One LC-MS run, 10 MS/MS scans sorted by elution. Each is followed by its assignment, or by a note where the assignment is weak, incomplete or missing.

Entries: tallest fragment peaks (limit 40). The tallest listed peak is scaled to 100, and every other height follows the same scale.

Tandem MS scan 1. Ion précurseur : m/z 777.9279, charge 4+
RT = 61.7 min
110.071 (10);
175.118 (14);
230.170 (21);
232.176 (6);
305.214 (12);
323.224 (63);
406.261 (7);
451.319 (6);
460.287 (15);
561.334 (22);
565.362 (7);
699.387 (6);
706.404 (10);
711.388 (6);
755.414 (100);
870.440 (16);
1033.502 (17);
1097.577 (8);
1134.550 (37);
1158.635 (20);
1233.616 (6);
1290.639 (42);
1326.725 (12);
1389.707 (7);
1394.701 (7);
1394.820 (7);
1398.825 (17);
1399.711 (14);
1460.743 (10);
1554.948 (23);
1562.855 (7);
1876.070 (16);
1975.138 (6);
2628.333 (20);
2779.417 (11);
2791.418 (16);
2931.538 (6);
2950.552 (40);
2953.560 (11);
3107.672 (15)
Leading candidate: [+304.2071]-QFDDAVSITVAIVIVVTVAFVQEYR, carrying a sodium ion in place of a proton (+21.982 Da) at an undetermined site
Confidence: 40%
Alternatives: [+304.2071]-PVRRIQEEEAEGISSMLSLNNK[+304.2071] - 15%; another sequence or form - 45%
Neutral mass: 3107.682 Da
Ion assignments, taking the likeliest candidate:
175.118	y1
305.214	tag ion
1033.502	y8
1134.550	y9
1233.616	y10
1876.070	b15
1975.138	b16

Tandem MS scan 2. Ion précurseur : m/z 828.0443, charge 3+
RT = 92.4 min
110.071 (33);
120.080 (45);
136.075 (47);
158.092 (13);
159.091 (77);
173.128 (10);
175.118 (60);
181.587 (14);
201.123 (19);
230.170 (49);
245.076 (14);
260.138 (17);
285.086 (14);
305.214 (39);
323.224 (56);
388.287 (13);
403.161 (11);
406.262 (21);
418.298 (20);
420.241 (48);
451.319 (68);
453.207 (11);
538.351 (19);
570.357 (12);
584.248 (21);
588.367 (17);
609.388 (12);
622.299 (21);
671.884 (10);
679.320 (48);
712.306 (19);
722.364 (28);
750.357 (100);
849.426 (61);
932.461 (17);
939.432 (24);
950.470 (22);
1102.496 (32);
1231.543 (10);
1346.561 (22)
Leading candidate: [+304.2071]-N[+0.9840]SDGAVTWDEYNIQMYDR
Confidence: 99%
Alternatives: none in contention
Mods: a TMTpro tag on the N-terminus and deamidation on N1
Molecular formula: C101[13C]7H157N25[15N]2O38S
Bond coverage: 14 of 17
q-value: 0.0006
From protein: Reticulocalbin-2 (Rcn2, Q8BP92)
Taxon: Mus musculus
Neutral mass: 2481.111 Da
Stretches of unproven order: S2-D3, N12-I13, Y16-D17
Ion assignments:
136.075	immonium Y
158.092	y1-NH3
159.091	immonium W
173.128	internal-VT-CO
175.118	y1
201.123	internal-VT
245.076	internal-DE
305.214	tag ion
403.161	internal-TWD
420.241	b1
453.207	y3
584.248	y4
622.299	b3
679.320	b4
712.306	y5
722.364	a5
750.357	b5
849.426	b6
932.461	b7-H2O
939.432	y7
950.470	b7
1102.496	y8
1231.543	y9
1346.561	y10

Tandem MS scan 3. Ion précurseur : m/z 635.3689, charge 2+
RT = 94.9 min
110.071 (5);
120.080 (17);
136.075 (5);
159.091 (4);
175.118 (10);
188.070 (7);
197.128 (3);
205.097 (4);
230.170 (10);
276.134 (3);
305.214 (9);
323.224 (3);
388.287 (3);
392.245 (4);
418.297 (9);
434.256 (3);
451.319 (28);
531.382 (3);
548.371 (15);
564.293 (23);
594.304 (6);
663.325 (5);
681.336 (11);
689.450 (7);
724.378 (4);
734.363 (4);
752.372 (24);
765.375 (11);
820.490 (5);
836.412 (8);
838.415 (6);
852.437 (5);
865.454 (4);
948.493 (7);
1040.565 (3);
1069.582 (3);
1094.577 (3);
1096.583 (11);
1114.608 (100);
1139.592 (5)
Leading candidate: [+304.2071]-LITGMFQR
Confidence: 70%
Alternatives: another sequence or form - 30%
Neutral mass: 1268.723 Da
Ion assignments:
120.080	immonium F
175.118	y1
305.214	tag ion
418.297	b1
531.382	b2
689.450	b4
820.490	b5
852.437	y7

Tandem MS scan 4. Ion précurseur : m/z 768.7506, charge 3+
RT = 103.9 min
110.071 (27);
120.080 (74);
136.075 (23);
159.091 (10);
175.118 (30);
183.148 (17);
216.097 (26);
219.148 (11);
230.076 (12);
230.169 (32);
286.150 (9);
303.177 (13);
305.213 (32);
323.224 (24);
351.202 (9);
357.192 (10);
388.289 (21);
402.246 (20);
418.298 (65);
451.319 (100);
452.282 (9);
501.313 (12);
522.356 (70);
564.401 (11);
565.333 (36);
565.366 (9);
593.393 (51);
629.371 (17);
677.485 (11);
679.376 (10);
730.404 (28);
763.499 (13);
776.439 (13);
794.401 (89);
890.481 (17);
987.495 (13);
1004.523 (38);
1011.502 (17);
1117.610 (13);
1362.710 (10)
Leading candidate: SQGPLEVAEAAVSQSSGLAAK[+304.2071]
Confidence: 90%
Alternatives: none in contention
Mods: a TMTpro tag on K21
Molecular formula: C92[13C]7H167N25[15N]2O35
Bond coverage: 5 of 20
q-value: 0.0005
From protein: Core histone macro-H2A.2 (Macroh2a2, Q8CCK0)
Taxon: Mus musculus
Neutral mass: 2303.230 Da
Stretches of unproven order: S1-Q2, G3-S16, G17-L18
Ion assignments:
216.097	b2
305.213	tag ion
451.319	y1
522.356	y2
593.393	y3
763.499	y5

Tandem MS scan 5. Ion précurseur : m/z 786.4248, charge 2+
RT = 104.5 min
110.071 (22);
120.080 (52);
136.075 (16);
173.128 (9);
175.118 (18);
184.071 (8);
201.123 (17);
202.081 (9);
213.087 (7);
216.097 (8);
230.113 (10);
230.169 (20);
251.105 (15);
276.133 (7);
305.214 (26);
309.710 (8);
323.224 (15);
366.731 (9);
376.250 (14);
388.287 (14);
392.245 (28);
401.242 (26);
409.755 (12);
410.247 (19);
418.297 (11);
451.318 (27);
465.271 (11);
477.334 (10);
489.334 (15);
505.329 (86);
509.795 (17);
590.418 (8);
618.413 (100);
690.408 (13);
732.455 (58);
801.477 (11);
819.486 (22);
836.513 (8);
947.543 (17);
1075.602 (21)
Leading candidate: [+304.2071]-SLINSQAGFVTM
Confidence: 99%
Alternatives: none in contention
Mods: a TMTpro tag on the N-terminus
Molecular formula: C63[13C]7H115N15[15N]2O21S
Bond coverage: 8 of 11
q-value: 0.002
From protein: Nucleolar RNA helicase 2 (Ddx21, Q9JIK5)
Taxon: Mus musculus
Neutral mass: 1570.835 Da
Stretches of unproven order: A7-G8, F9-V10, T11-M12
Ion assignments:
120.080	immonium F
173.128	internal-VT-CO
184.071	internal-NS-H2O
201.123	internal-VT
202.081	internal-NS
216.097	internal-SQ
251.105	y2
276.133	internal-AGF
305.214	tag ion
392.245	b1
477.334	a2
505.329	b2
590.418	a3
618.413	b3
732.455	b4
801.477	b5-H2O
819.486	b5
947.543	b6
1075.602	b8

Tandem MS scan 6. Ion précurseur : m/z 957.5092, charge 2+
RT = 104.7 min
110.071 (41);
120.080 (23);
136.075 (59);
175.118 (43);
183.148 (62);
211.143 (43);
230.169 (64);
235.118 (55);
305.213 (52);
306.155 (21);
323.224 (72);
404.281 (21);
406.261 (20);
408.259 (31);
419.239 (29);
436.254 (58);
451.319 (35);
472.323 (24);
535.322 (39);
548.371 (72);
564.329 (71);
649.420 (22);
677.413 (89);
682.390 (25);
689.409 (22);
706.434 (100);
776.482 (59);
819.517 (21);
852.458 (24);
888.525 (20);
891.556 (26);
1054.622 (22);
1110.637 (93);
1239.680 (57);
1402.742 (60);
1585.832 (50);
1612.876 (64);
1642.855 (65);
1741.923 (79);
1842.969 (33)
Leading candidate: [+304.2071]-WDN[+0.9840]GTFPGWPK[+304.2071]
Confidence: 25%
Alternatives: another sequence or form - 75%
Neutral mass: 1913.004 Da
Ion assignments:
120.080	immonium F
305.213	tag ion
436.254	y5-NH3^2
451.319	y1
548.371	y2
888.525	y5

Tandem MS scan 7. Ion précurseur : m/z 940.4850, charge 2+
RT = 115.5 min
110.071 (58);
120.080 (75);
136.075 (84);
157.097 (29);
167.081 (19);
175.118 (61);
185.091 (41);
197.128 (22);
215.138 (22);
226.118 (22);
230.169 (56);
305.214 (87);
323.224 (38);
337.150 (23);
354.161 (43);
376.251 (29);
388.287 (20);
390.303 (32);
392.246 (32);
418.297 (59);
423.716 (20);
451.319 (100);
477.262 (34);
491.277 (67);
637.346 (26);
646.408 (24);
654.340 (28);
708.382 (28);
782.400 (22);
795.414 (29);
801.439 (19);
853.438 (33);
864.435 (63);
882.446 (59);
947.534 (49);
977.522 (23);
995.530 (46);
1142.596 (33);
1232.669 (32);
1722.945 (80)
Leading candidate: [+304.2071]-SASSASSLFSPSSTLF
Confidence: 90%
Alternatives: none in contention
Mods: a TMTpro tag on the N-terminus
Molecular formula: C77[13C]7H131N17[15N]2O29
Bond coverage: 7 of 15
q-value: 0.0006
From protein: Pumilio homolog 1 (Pum1, Q80U78)
Taxon: Mus musculus
Neutral mass: 1878.955 Da
Stretches of unproven order: A2-S4, S10-F16
Ion assignments:
120.080	immonium F
305.214	tag ion
392.246	b1
637.346	b4
708.382	b5
795.414	b6
864.435	b7-H2O
882.446	b7
977.522	b8-H2O
995.530	b8
1142.596	b9

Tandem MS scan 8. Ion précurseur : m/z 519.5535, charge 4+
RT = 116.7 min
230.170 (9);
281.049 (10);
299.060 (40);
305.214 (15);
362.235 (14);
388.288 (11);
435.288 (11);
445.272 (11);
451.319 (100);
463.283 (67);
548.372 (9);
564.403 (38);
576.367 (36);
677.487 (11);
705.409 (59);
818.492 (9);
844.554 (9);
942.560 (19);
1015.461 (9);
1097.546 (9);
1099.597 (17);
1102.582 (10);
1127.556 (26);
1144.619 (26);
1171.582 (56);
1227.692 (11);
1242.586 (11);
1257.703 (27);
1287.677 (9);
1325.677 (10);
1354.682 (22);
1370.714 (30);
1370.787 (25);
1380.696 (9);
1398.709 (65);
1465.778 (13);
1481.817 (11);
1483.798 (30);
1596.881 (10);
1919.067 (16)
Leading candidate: [+304.2071]-GTIEILSDVQLIK[+304.2071] + a calcium ion in place of two protons (+37.947 Da) (site open)
Confidence: 90%
Alternatives: none in contention
From protein: Large ribosomal subunit protein uL10 (Rplp0, P14869)
Taxon: Mus musculus
Neutral mass: 2074.185 Da
Ion assignments:
305.214	tag ion
362.235	b1
435.288	a2
445.272	b2-H2O
451.319	y1
463.283	b2
548.372	a3
564.403	y2
576.367	b3
677.487	y3
705.409	b4
818.492	b5
1144.619	y7
1171.582	b8
1257.703	y8
1370.714	a10
1370.787	y9
1380.696	b10-H2O
1398.709	b10
1481.817	y10-H2O

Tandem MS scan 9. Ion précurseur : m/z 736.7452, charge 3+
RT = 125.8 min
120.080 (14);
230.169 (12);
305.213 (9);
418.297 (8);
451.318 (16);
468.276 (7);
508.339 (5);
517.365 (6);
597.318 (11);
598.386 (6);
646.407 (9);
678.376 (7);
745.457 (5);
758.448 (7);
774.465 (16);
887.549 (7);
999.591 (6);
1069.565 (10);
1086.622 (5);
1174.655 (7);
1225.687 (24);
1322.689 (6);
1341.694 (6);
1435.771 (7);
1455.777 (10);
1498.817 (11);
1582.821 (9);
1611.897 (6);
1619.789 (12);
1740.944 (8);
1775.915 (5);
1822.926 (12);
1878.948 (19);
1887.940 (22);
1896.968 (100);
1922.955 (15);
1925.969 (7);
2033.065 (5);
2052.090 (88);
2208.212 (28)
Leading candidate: no confident match
Neutral mass: 2207.214 Da

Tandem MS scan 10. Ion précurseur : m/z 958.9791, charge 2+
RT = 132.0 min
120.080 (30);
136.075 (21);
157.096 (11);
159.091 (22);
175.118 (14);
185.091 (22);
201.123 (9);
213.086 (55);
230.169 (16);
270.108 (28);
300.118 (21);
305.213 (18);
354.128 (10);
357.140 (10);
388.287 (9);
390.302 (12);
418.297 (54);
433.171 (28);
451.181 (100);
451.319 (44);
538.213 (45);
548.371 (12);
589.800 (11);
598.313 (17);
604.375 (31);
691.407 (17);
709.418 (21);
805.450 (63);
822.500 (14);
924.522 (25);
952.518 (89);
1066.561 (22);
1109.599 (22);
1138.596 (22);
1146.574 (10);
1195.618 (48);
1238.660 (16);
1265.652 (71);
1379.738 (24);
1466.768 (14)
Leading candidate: [+304.2071]-LWSNFWGALSPDGY
Confidence: 99%
Alternatives: none in contention
Mods: a TMTpro tag on the N-terminus
Molecular formula: C86[13C]7H126N18[15N]2O24
Bond coverage: 10 of 13
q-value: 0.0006
From protein: Procollagen-lysine,2-oxoglutarate 5-dioxygenase 2 (Plod2, Q9R0B9)
Taxon: Mus musculus
Neutral mass: 1915.944 Da
Stretches of unproven order: A8-L9, D12-Y14
Ion assignments:
120.080	immonium F
136.075	immonium Y
157.096	internal-SP-CO
159.091	immonium W
185.091	internal-SP
201.123	internal-LS
213.086	internal-PD
270.108	internal-PDG
300.118	internal-SPD
305.213	tag ion
354.128	y3
357.140	internal-SPDG
390.302	a1
418.297	b1
433.171	y4-H2O
451.181	y4
538.213	y5
604.375	b2
691.407	b3
805.450	b4
924.522	a5
952.518	b5
1138.596	b6
1195.618	b7
1379.738	b9
1466.768	b10

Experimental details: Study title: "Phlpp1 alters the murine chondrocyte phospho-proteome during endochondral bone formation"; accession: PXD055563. Material from Mus musculus was analysed. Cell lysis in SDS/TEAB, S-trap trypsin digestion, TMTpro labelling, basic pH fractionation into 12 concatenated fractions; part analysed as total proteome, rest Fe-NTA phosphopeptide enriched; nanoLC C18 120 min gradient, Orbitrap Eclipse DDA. Sample conditions: material: chondrocytes; extract: total protein (unenriched); fraction: 11. Digestion: trypsin.